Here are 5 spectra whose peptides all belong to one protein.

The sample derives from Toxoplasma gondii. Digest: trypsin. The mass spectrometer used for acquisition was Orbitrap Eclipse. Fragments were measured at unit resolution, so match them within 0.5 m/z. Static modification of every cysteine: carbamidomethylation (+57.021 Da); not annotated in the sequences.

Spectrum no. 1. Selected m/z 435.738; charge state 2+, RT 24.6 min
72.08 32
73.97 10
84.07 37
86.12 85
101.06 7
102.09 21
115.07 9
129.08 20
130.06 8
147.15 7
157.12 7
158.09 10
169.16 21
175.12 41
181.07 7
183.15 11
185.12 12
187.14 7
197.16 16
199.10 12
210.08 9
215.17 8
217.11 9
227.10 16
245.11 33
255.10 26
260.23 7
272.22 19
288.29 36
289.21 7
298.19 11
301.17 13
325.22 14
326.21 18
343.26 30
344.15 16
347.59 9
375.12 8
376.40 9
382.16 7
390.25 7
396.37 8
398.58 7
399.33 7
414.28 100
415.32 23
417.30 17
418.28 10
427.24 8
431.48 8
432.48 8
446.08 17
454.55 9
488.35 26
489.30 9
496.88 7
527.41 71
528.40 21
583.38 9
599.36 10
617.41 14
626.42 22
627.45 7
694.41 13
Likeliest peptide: EDVLAAPR, confident, 99%
Assignments:
- 175.12: y1
- 272.22: y2
- 343.26: y3
- 414.28: y4
- 527.41: y5
- 626.42: y6
- 245.11: b2
- 344.15: b3
- 599.36: b6
- 157.12: y1-H2O
- 158.09: y1-NH3
- 325.22: y3-H2O
- 227.10: b2-H2O
- 102.09: a1
- 217.11: a2
- 326.21: b3-H2O or y3-NH3
- 72.08: imm(V)
- 86.12: imm(L/I)
- 415.32: y4 13C
- 528.40: y5 13C
- 627.45: y6 13C

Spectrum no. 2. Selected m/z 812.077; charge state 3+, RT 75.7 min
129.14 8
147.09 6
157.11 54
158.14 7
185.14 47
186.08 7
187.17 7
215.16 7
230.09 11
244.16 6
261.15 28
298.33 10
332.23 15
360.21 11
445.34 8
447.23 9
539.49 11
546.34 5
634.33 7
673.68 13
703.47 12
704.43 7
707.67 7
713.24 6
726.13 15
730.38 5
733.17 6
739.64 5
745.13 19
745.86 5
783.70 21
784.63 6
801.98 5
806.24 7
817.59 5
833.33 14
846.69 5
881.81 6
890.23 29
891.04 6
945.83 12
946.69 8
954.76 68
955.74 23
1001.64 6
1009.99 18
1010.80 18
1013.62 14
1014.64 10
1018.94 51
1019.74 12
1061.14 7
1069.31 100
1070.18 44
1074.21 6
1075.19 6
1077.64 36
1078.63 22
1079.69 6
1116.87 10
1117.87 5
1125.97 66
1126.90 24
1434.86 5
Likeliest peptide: AILTQENVDAIREYDEELANK, confident, 99%
Assignments:
- 147.09: y1
- 261.15: y2
- 332.23: y3
- 445.34: y4
- 703.47: y6
- 726.13: y12^2
- 783.70: y13^2
- 833.33: y14^2
- 890.23: y15^2
- 954.76: y16^2
- 1018.94: y17^2
- 1069.31: y18^2
- 713.24: y18^3
- 1125.97: y19^2
- 185.14: b2
- 298.33: b3
- 129.14: y1-H2O
- 244.16: y2-NH3
- 157.11: a2
- 673.68: y17-H2O^3 or y17-NH3^3
- 1116.87: y19-H2O^2 or y19-NH3^2
- 806.24: prec-H2O^3
- 704.43: y6 13C

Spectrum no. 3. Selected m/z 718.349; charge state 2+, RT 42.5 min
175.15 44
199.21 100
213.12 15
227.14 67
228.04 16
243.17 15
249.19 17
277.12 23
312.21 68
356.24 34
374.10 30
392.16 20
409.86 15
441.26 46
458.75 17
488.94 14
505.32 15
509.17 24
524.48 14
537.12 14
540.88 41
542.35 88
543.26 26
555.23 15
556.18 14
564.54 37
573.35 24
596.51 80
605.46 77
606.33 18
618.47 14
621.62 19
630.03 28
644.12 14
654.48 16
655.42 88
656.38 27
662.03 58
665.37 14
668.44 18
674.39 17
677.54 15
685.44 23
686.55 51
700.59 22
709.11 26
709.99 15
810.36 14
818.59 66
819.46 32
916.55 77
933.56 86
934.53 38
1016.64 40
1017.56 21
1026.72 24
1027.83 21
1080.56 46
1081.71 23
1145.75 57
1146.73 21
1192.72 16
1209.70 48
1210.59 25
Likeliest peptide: LLEM(ox)DYLTEHR, confident, 99%
Assignments:
- 175.15: y1
- 312.21: y2
- 441.26: y3
- 542.35: y4
- 655.42: y5
- 818.59: y6
- 409.86: y6^2
- 933.56: y7
- 1080.56: y8
- 540.88: y8^2
- 1209.70: y9
- 605.46: y9^2
- 662.03: y10^2
- 227.14: b2
- 356.24: b3
- 618.47: b5
- 199.21: a2
- 543.26: y4 13C
- 656.38: y5 13C
- 819.46: y6 13C
- 934.53: y7 13C
- 1081.71: y8 13C
- 1210.59: y9 13C

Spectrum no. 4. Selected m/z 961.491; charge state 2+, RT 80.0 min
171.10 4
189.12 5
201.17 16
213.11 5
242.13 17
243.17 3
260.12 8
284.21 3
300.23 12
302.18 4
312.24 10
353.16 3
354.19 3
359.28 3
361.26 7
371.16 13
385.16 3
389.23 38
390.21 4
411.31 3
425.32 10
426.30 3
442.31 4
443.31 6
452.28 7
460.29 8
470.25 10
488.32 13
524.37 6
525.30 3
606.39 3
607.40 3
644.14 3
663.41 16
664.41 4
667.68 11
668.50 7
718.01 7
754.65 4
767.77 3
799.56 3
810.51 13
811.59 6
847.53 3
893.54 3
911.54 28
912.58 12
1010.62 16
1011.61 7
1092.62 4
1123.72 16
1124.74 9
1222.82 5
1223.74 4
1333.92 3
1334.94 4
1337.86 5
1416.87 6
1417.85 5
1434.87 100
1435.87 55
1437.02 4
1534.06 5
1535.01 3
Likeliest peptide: STAEVPDVLVTFGTQTEK, confident, 99%
Assignments:
- 606.39: y5
- 663.41: y6
- 810.51: y7
- 911.54: y8
- 1010.62: y9
- 1123.72: y10
- 1222.82: y11
- 1337.86: y12
- 1434.87: y13
- 718.01: y13^2
- 189.12: b2
- 260.12: b3
- 389.23: b4
- 488.32: b5
- 799.56: b8
- 912.58: b9
- 1011.61: b10
- 359.28: y3-H2O
- 893.54: y8-H2O
- 1416.87: y13-H2O
- 171.10: b2-H2O
- 242.13: b3-H2O
- 371.16: b4-H2O
- 470.25: b5-H2O
- 361.26: a4
- 460.29: a5
- 390.21: b4 13C
- 664.41: y6 13C
- 811.59: y7 13C
- 1124.74: y10 13C
- 1223.74: y11 13C
- 1435.87: y13 13C

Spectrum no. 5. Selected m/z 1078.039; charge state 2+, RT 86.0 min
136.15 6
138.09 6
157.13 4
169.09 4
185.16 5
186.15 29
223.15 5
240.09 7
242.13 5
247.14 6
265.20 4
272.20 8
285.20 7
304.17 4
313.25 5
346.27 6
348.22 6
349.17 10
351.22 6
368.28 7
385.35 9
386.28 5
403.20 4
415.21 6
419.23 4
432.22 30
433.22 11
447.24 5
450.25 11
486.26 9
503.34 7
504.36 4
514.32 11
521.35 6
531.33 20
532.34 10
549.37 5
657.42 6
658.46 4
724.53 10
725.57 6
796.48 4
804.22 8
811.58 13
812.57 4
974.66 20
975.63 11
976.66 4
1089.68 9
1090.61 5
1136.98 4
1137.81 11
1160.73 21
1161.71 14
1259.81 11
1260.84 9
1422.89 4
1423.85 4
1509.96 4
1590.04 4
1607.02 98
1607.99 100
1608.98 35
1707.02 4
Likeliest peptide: GQYTVPSYVADYSPIEIPR, confident, 99%
Assignments:
- 272.20: y2
- 385.35: y3
- 514.32: y4
- 724.53: y6
- 811.58: y7
- 974.66: y8
- 1089.68: y9
- 1160.73: y10
- 1259.81: y11
- 1422.89: y12
- 1509.96: y13
- 1607.02: y14
- 804.22: y14^2
- 186.15: b2
- 349.17: b3
- 450.25: b4
- 549.37: b5
- 157.13: y1-H2O
- 368.28: y3-NH3
- 169.09: b2-NH3
- 432.22: b4-H2O
- 531.33: b5-H2O
- 521.35: a5
- 136.15: imm(Y)
- 725.57: y6 13C
- 812.57: y7 13C
- 975.63: y8 13C
- 1090.61: y9 13C
- 1161.71: y10 13C
- 1260.84: y11 13C
- 1423.85: y12 13C
- 1607.99: y14 13C

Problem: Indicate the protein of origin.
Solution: Uncharacterized protein (TGME49_297810, A0A125YGW7).

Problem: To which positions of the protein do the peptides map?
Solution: STAEVPDVLVTFGTQTEK (84-101), LLEMDYLTEHR (116-126), AILTQENVDAIREYDEELANK (127-147), EDVLAAPR (187-194), GQYTVPSYVADYSPIEIPR (195-213).

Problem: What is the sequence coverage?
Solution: Sequence coverage is 29% (77 of 266 residues).